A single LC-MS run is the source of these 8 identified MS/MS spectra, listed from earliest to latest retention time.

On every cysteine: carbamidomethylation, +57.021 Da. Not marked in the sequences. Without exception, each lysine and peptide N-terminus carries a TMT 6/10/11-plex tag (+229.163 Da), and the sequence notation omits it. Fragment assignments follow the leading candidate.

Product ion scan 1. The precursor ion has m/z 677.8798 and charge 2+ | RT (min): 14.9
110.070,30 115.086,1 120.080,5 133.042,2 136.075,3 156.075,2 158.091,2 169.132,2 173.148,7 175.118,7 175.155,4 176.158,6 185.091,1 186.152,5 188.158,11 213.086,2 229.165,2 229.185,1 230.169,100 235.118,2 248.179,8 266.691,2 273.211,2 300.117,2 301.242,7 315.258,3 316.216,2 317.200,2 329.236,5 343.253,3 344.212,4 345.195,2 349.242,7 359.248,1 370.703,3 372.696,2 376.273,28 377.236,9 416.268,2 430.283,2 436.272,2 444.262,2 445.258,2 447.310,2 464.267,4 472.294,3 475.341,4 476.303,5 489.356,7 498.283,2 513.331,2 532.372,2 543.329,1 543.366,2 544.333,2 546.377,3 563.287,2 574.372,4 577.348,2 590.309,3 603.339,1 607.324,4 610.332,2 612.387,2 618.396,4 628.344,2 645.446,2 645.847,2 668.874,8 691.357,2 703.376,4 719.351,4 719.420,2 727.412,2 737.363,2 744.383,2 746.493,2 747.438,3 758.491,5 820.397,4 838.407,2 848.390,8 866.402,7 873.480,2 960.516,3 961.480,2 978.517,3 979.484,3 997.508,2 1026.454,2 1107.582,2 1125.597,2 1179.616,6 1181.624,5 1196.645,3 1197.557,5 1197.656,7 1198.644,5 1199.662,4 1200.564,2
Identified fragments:
  376.273 y1 +K
  489.356 y2 +L
  618.396 y3 +E
  747.438 y4 +E
  344.212 b1 +N
  737.363 b4 +YTE
  866.402 b5 +E
  979.484 b6 +L
  359.248 y1-17
  590.309 b3-18
  719.351 b4-18
  848.390 b5-18
  961.480 b6-18
  316.216 a1
  838.407 a5
  668.874 precursor-18(2+)
  136.075 imm(Y)
  230.169 intact tag
Proposed sequence: NYTEELK
Confidence: 90%

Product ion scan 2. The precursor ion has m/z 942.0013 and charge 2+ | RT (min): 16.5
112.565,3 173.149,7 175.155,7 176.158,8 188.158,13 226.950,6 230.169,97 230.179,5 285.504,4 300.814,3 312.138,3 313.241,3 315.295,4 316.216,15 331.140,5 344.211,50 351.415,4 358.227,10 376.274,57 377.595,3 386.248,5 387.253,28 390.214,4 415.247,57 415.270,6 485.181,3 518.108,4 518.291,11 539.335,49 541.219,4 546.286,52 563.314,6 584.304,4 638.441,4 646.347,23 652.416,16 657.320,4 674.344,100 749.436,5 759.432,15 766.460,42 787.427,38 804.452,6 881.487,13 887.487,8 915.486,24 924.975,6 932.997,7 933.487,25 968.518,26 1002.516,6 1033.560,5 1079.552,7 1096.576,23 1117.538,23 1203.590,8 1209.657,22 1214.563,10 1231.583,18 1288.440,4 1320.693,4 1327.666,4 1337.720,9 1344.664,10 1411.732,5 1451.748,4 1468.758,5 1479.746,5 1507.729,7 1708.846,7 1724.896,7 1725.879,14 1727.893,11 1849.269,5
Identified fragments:
  376.274 y1 +K
  539.335 y2 +Y
  652.416 y3 +L
  766.460 y4 +N
  881.487 y5 +D
  968.518 y6 +S
  1096.576 y7 +Q
  1209.657 y8 +I
  1337.720 y9 +Q
  1468.758 y10 +M
  344.211 b1 +N
  415.247 b2 +A
  546.286 b3 +M
  674.344 b4 +Q
  787.427 b5 +I
  915.486 b6 +Q
  1002.516 b7 +S
  1117.538 b8 +D
  1231.583 b9 +N
  1344.664 b10 +L
  1507.729 b11 +Y
  749.436 y4-17
  1079.552 y7-17
  1320.693 y9-17
  657.320 b4-17
  1214.563 b9-17
  316.216 a1
  387.253 a2
  518.291 a3
  646.347 a4
  759.432 a5
  887.487 a6
  1203.590 a9
  932.997 precursor-18(2+)
  933.487 precursor-17(2+)
  331.140 internal-AMQ
  230.169 intact tag
Proposed sequence: NAMQIQSDNLYK
Confidence: 99%

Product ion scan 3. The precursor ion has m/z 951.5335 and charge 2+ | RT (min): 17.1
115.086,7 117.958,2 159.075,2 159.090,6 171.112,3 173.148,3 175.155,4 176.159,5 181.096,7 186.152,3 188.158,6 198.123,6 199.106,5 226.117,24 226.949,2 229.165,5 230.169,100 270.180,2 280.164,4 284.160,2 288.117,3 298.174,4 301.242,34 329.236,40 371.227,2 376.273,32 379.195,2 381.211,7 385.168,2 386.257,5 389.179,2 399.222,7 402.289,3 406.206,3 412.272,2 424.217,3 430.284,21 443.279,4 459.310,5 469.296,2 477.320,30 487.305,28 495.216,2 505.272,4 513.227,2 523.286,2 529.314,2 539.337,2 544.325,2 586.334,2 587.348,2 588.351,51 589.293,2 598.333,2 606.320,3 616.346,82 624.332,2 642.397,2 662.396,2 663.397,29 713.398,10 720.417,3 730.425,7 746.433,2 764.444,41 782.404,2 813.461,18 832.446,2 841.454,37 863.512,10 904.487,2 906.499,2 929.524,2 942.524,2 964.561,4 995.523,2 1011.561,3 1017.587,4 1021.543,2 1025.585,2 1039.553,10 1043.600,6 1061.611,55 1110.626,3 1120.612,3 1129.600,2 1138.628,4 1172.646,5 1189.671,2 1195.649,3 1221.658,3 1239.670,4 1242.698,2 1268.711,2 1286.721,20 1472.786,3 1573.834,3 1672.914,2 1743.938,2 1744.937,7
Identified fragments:
  376.273 y1 +K
  477.320 y2 +T
  663.397 y3 +W
  764.444 y4 +T
  863.512 y5 +V
  964.561 y6 +T
  1061.611 y7 +P
  1189.671 y8 +Q
  1286.721 y9 +P
  1472.786 y11 +GE
  1573.834 y12 +T
  329.236 b1 +V
  430.284 b2 +T
  487.305 b3 +G
  616.346 b4 +E
  713.398 b5 +P
  841.454 b6 +Q
  1039.553 b8 +PT
  1138.628 b9 +V
  1239.670 b10 +T
  746.433 y4-18
  1043.600 y7-18
  1172.646 y8-17
  586.334 y8-18(2+)
  1268.711 y9-18
  412.272 b2-18
  469.296 b3-18
  598.333 b4-18
  1021.543 b8-18
  1120.612 b9-18
  1221.658 b10-18
  301.242 a1
  402.289 a2
  459.310 a3
  588.351 a4
  813.461 a6
  1011.561 a8
  1110.626 a9
  942.524 precursor-18(2+)
  159.075 internal-TG
  171.112 internal-PT-28
  181.096 internal-PT-18
  198.123 internal-PQ-28
  199.106 internal-PT
  226.117 internal-PQ
  280.164 internal-PTV-18
  288.117 internal-TGE
  298.174 internal-PTV
  385.168 internal-TGEP
  389.179 internal-TWT
  399.222 internal-PTVT
  424.217 internal-PQPT
  523.286 internal-PQPTV
  624.332 internal-PQPTVT
  159.090 imm(W)
  230.169 intact tag
Proposed sequence: VTGEPQPTVTWTK
Confidence: 99%

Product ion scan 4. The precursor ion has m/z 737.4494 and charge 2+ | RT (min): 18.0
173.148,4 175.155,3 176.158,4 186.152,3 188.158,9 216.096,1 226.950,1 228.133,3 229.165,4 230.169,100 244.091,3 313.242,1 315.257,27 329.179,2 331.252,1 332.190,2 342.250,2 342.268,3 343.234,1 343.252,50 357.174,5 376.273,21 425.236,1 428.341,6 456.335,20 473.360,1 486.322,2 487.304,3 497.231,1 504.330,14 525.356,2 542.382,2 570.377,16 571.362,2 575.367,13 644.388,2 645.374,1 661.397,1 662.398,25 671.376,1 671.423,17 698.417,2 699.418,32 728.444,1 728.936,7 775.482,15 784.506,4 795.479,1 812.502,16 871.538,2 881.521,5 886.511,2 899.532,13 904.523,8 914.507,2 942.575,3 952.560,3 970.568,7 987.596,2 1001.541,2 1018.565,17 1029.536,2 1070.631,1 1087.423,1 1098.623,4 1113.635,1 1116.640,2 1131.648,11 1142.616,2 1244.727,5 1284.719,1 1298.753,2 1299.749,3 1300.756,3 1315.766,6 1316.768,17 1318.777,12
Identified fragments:
  376.273 y1 +K
  504.330 y2 +Q
  575.367 y3 +A
  662.398 y4 +S
  775.482 y5 +L
  904.523 y6 +E
  1018.565 y7 +N
  1131.648 y8 +I
  343.252 b1 +L
  456.335 b2 +I
  570.377 b3 +N
  699.418 b4 +E
  812.502 b5 +L
  899.532 b6 +S
  970.568 b7 +A
  1098.623 b8 +Q
  486.322 y2-18
  487.304 y2-17
  644.388 y4-18
  645.374 y4-17
  886.511 y6-18
  1001.541 y7-17
  1113.635 y8-18
  795.479 b5-17
  881.521 b6-18
  952.560 b7-18
  315.257 a1
  428.341 a2
  542.382 a3
  671.423 a4
  784.506 a5
  871.538 a6
  942.575 a7
  1070.631 a8
  728.444 precursor-18(2+)
  728.936 precursor-17(2+)
  216.096 internal-NE-28
  228.133 internal-IN
  244.091 internal-NE
  357.174 internal-INE
  230.169 intact tag
Proposed sequence: LINELSAQK
Confidence: 99%

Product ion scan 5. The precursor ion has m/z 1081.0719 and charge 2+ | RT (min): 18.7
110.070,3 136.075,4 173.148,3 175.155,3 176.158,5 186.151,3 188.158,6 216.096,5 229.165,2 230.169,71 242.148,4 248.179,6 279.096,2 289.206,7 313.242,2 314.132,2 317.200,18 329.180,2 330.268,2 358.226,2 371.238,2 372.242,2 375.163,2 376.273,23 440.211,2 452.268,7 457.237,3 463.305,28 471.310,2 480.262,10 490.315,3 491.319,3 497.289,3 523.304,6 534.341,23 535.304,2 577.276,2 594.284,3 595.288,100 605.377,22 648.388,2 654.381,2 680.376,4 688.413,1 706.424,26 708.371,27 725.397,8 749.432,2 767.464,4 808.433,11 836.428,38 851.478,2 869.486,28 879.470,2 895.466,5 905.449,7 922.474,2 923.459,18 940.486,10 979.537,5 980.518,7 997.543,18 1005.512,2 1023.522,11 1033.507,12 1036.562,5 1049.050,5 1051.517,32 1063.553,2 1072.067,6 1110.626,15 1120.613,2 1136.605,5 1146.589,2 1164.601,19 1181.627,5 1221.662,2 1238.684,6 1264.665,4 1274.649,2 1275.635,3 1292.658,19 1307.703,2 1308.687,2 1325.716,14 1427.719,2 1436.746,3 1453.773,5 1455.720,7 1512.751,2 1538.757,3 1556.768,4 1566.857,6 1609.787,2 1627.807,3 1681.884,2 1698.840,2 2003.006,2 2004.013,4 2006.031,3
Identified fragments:
  376.273 y1 +K
  463.305 y2 +S
  534.341 y3 +A
  605.377 y4 +A
  706.424 y5 +T
  869.486 y6 +Y
  997.543 y7 +Q
  1110.626 y8 +L
  1238.684 y9 +Q
  1325.716 y10 +S
  1453.773 y11 +Q
  1566.857 y12 +L
  1681.884 y13 +D
  317.200 b1 +S
  480.262 b2 +Y
  595.288 b3 +D
  708.371 b4 +L
  836.428 b5 +Q
  923.459 b6 +S
  1051.517 b7 +Q
  1164.601 b8 +L
  1292.658 b9 +Q
  1455.720 b10 +Y
  1556.768 b11 +T
  1627.807 b12 +A
  1698.840 b13 +A
  688.413 y5-18
  851.478 y6-18
  979.537 y7-18
  980.518 y7-17
  1221.662 y9-17
  1307.703 y10-18
  1308.687 y10-17
  1436.746 y11-17
  577.276 b3-18
  905.449 b6-18
  1033.507 b7-18
  1146.589 b8-18
  1274.649 b9-18
  1275.635 b9-17
  1538.757 b11-18
  1609.787 b12-18
  289.206 a1
  452.268 a2
  680.376 a4
  808.433 a5
  895.466 a6
  1023.522 a7
  1136.605 a8
  1264.665 a9
  1427.719 a10
  1072.067 precursor-18(2+)
  216.096 internal-QS
  242.148 internal-LQ
  279.096 internal-YD
  329.180 internal-LQS
  457.237 internal-LQSQ
  136.075 imm(Y)
  230.169 intact tag
Proposed sequence: SYDLQSQLQYTAASK
Confidence: 99%

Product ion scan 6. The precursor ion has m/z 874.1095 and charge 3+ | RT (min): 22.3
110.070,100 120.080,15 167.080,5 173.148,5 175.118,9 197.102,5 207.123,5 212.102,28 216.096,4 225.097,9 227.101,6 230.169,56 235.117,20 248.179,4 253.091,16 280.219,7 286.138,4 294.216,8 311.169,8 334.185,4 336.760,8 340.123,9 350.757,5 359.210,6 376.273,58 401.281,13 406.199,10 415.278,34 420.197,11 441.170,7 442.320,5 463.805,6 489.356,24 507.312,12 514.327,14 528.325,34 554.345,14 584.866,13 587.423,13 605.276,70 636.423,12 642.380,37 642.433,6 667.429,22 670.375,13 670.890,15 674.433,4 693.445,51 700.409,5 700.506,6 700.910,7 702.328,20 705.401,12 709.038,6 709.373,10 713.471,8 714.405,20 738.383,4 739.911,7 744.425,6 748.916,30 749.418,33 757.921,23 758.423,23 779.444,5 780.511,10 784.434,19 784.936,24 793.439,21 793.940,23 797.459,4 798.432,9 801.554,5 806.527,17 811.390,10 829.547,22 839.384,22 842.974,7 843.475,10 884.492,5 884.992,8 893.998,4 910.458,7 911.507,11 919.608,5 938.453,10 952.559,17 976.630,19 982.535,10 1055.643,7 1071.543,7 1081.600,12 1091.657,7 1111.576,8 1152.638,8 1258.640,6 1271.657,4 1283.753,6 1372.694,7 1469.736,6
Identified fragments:
  376.273 y1 +K
  507.312 y2 +M
  670.375 y3 +Y
  798.432 y4 +Q
  911.507 y5 +L
  1071.543 y6 +C
  1271.657 y8 +SL
  1372.694 y9 +T
  359.210 b1 +E
  605.276 b3 +MD
  702.328 b4 +P
  839.384 b5 +H
  420.197 b5(2+)
  938.453 b6 +V
  811.390 a5
  910.458 a6
  311.169 internal-VPN
  334.185 internal-PHV
  110.070 imm(H)
  230.169 intact tag
Proposed sequence: EMDPHVPNVTSLCLQYMK
Confidence: 99%
Probable second peptide in the scan: PGGLLLGDEAPNFEANTTIGHIR, 3+, precursor 874.46. Ions: y1 175.118, b4 554.345, b5 667.429, b6 780.511, y7 797.459, b8 952.559, y9 982.535, b9 1081.600, y10 1111.576, b10 1152.638, y11 1258.640, y13 1469.736

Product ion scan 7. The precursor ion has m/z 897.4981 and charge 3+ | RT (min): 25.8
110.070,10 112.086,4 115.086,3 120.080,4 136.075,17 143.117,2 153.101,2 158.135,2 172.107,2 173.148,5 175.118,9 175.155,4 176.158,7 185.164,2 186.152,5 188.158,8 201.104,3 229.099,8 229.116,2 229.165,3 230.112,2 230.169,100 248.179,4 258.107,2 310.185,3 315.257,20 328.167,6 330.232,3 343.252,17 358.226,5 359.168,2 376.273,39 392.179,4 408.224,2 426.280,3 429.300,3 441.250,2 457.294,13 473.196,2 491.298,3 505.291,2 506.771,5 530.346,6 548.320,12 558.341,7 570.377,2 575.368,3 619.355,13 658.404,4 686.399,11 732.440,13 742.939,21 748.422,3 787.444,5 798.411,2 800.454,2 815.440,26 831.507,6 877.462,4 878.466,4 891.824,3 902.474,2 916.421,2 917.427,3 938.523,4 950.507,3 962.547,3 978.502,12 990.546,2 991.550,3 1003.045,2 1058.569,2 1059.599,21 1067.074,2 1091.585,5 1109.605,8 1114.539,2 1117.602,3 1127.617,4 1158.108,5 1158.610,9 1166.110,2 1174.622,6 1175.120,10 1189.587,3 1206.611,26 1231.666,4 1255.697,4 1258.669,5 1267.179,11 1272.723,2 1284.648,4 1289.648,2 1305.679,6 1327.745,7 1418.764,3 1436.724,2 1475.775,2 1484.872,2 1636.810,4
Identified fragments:
  376.273 y1 +K
  491.298 y2 +D
  548.320 y3 +G
  619.355 y4 +A
  310.185 y4(2+)
  732.440 y5 +L
  831.507 y6 +V
  962.547 y7 +M
  1059.599 y8 +P
  1272.723 y10 +GR
  1484.872 y12 +VL
  742.939 y12(2+)
  800.454 y13(2+) +D
  938.523 y15(2+) +YL
  1003.045 y16(2+) +E
  1067.074 y17(2+) +Q
  1117.602 y18(2+) +T
  1174.622 y19(2+) +N
  343.252 b1 +I
  457.294 b2 +N
  558.341 b3 +T
  686.399 b4 +Q
  815.440 b5 +E
  978.502 b6 +Y
  1091.585 b7 +L
  1206.611 b8 +D
  1305.679 b9 +V
  1418.764 b10 +L
  1475.775 b11 +G
  1158.108 b19(2+)
  1255.697 y10-17
  1058.569 y17-17(2+)
  1166.110 y19-17(2+)
  798.411 b5-17
  1189.587 b8-17
  315.257 a1
  429.300 a2
  530.346 a3
  658.404 a4
  787.444 a5
  950.507 a6
  891.824 precursor-17(3+)
  201.104 internal-PM-28
  229.099 internal-PM
  229.116 internal-LD
  230.112 internal-TQ
  258.107 internal-QE
  328.167 internal-PMV
  392.179 internal-YLD
  426.280 internal-VLGR
  441.250 internal-PMVL
  473.196 internal-NTQE
  112.086 imm(R-17)
  136.075 imm(Y)
  230.169 intact tag
  1158.610 b19(2+) 13C
  1175.120 y19(2+) 13C
Proposed sequence: INTQEYLDVLGRPMVLAGDK
Confidence: 99%

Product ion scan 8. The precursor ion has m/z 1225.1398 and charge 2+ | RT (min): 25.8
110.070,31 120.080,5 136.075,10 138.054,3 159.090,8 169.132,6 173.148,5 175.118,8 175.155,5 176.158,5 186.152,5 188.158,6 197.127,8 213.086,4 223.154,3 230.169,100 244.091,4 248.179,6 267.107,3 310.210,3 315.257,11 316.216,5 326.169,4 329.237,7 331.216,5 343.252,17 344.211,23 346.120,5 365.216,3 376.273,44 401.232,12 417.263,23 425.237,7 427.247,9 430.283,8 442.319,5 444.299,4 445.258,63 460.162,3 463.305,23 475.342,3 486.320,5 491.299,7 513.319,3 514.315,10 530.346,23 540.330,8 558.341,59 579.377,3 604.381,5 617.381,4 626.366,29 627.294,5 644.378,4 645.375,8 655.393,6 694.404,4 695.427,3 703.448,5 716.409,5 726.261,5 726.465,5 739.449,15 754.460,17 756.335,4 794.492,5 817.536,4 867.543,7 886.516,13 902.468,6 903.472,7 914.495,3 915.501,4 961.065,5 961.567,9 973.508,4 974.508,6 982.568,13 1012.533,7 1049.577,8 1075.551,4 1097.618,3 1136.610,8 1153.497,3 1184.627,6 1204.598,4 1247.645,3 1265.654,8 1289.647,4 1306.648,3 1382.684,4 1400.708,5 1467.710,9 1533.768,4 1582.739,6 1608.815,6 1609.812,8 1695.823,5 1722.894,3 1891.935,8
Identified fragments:
  376.273 y1 +K
  463.305 y2 +S
  626.366 y3 +Y
  739.449 y4 +L
  886.516 y5 +F
  1049.577 y6 +Y
  1136.610 y7 +S
  1265.654 y8 +E
  1467.710 y10 +SD
  1582.739 y11 +D
  1695.823 y12 +L
  1891.935 y14 +PV
  344.211 b1 +N
  445.258 b2 +T
  558.341 b3 +L
  655.393 b4 +P
  754.460 b5 +V
  867.543 b6 +L
  982.568 b7 +D
  1184.627 b9 +SD
  1400.708 b11 +ES
  1247.645 y8-18
  427.247 b2-18
  540.330 b3-18
  1382.684 b11-18
  316.216 a1
  417.263 a2
  530.346 a3
  726.465 a5
  169.132 internal-PV-28
  197.127 internal-PV
  310.210 internal-LPV
  425.237 internal-PVLD
  627.294 internal-PVLDSD
  120.080 imm(F)
  136.075 imm(Y)
  230.169 intact tag
Proposed sequence: NTLPVLDSDESYFLYSK
Confidence: 99%

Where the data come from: Digestion was done with trypsin. Fragmentation was done with HCD.